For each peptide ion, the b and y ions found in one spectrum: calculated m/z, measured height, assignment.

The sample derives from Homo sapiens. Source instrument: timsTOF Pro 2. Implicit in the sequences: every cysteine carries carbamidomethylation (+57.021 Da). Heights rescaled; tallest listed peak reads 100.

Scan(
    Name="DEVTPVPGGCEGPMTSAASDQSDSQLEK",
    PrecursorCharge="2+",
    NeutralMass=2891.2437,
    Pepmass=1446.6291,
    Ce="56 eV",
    masses=np.array([445.193, 604.330, 641.314, 719.357, 806.389, 852.410, 1012.440, 1049.475, 1136.507, 1141.483, 1207.544]),
    heights=np.array([51, 25, 44, 67, 79, 42, 35, 51, 100, 27, 40]),
    label=["b4", "y5", "b6", "y6", "y7", "b9", "b10", "y9", "y10", "b11", "y11"]
)

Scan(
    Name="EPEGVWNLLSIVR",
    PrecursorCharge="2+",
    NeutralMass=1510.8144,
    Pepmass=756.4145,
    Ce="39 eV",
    masses=np.array([387.271, 413.167, 474.303, 512.235, 587.388, 698.314, 700.472, 814.515, 1000.594, 1099.662, 1156.684, 1285.726]),
    heights=np.array([40, 39, 52, 43, 29, 20, 44, 92, 100, 13, 35, 54]),
    label=["y3", "b4", "y4", "b5", "y5", "b6", "y6", "y7", "y8", "y9", "y10", "y11"]
)

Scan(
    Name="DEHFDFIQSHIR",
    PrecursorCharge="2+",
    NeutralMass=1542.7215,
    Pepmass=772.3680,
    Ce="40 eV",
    masses=np.array([288.203, 382.136, 425.262, 512.294, 529.204, 640.353, 644.231, 753.437, 791.299, 900.505, 904.384, 1015.532, 1032.442, 1162.600]),
    heights=np.array([49, 54, 45, 40, 59, 100, 64, 63, 49, 32, 58, 4, 61, 6]),
    label=["y2", "b3", "y3", "y4", "b4", "y5", "b5", "y6", "b6", "y7", "b7", "y8", "b8", "y9"]
)

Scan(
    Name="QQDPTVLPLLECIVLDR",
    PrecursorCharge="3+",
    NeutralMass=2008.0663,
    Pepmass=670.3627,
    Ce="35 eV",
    masses=np.array([403.230, 469.204, 614.342, 615.382, 669.320, 670.884, 775.413, 782.404, 904.456, 1017.540]),
    heights=np.array([69, 60, 46, 77, 84, 23, 67, 96, 97, 100]),
    label=["y3", "b4", "y10 2+", "y5", "b6", "y11 2+", "y6", "b7", "y7", "y8"]
)

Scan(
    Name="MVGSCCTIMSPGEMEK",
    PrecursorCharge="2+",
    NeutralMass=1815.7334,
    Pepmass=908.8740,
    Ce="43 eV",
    masses=np.array([536.238, 593.260, 690.313, 777.345, 908.385, 909.363, 1122.517, 1282.548]),
    heights=np.array([100, 64, 69, 97, 69, 94, 93, 47]),
    label=["y4", "y5", "y6", "y7", "y8", "b8", "y10", "y11"]
)

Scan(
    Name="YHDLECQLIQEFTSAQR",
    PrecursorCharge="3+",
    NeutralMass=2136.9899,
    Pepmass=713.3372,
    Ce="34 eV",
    masses=np.array([374.215, 409.661, 461.247, 473.690, 562.294, 658.283, 709.363, 818.314, 838.405, 946.372, 966.464, 1059.456, 1079.548, 1300.599]),
    heights=np.array([33, 67, 84, 91, 33, 66, 61, 34, 30, 100, 45, 24, 32, 25]),
    label=["y3", "b6 2+", "y4", "b7 2+", "y5", "b5", "y6", "b6", "y7", "b7", "y8", "b8", "y9", "b10"]
)

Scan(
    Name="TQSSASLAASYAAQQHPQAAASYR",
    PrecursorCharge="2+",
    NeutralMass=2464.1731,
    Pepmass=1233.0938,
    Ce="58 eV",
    masses=np.array([496.251, 562.247, 638.326, 675.331, 746.368, 766.384, 863.437, 904.437, 1000.496, 1128.554, 1138.537, 1256.613, 1398.687, 1561.751]),
    heights=np.array([100, 57, 48, 49, 65, 80, 60, 34, 27, 27, 87, 53, 67, 57]),
    label=["y4", "b6", "y6", "b7", "b8", "y7", "y8", "b10", "y9", "y10", "b12", "y11", "y13", "y14"]
)

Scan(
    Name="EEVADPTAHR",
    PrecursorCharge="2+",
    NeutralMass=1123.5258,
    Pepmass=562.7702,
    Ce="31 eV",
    masses=np.array([259.092, 358.161, 383.215, 484.263, 581.315, 696.342, 767.379, 866.448]),
    heights=np.array([22, 56, 29, 31, 44, 26, 100, 32]),
    label=["b2", "b3", "y3", "y4", "y5", "y6", "y7", "y8"]
)

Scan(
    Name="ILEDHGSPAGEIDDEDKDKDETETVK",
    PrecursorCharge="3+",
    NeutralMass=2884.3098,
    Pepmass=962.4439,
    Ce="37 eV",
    masses=np.array([577.319, 608.304, 665.325, 706.362, 752.357, 776.355, 1064.511, 1067.487, 1106.511, 1139.514, 1578.692]),
    heights=np.array([57, 16, 72, 89, 58, 100, 42, 62, 59, 54, 32]),
    label=["y5", "b5", "b6", "y6", "b7", "y13 2+", "y9", "y19 2+", "b11", "y21 2+", "b15"]
)

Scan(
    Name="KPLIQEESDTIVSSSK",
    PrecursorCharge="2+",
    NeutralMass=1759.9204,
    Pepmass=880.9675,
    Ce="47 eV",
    masses=np.array([339.239, 408.209, 452.323, 507.277, 709.424, 838.467, 923.468, 1040.526, 1052.511, 1181.553, 1254.658, 1353.726, 1422.696]),
    heights=np.array([57, 39, 36, 72, 43, 100, 36, 74, 32, 28, 33, 28, 18]),
    label=["b3", "y4", "b4", "y5", "b6", "b7", "y9", "b9", "y10", "y11", "b11", "b12", "y13"]
)